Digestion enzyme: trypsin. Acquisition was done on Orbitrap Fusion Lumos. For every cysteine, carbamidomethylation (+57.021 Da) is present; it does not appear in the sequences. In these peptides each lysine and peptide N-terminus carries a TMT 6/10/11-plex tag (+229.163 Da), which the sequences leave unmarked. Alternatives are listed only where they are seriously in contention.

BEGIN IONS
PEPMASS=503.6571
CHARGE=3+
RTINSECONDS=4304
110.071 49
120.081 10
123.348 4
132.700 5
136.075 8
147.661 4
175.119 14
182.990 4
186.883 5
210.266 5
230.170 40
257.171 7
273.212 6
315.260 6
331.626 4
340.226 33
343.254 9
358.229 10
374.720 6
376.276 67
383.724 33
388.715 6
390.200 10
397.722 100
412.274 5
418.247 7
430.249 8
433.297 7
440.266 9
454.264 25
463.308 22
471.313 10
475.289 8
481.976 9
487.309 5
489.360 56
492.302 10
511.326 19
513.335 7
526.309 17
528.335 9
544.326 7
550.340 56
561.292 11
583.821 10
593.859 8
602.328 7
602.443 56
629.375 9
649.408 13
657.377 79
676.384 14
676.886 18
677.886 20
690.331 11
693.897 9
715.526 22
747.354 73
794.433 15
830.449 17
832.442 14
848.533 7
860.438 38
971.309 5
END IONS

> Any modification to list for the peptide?
None.

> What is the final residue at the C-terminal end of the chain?
It is lysine (K).

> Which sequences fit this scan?
QIGEHLLLK [very strong, 99%]

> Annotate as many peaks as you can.
376.28: y1 +K
489.36: y2 +L
602.44: y3 +L
715.53: y4 +L
358.23: b1 +Q
471.31: b2 +I
528.34: b3 +G
657.38: b4 +E
794.43: b5 +H
397.72: b5(2+)
454.26: b6(2+) +L
388.72: b5-18(2+)
110.07: Imm-H
230.17: whole tag
Looks chimeric with: AEMEGLVSSK (3+, m/z 503.62): b2 430.25, y2 463.31, y3 550.34, b3 561.29, y4 649.41, b4 690.33, b5 747.35, b6 860.44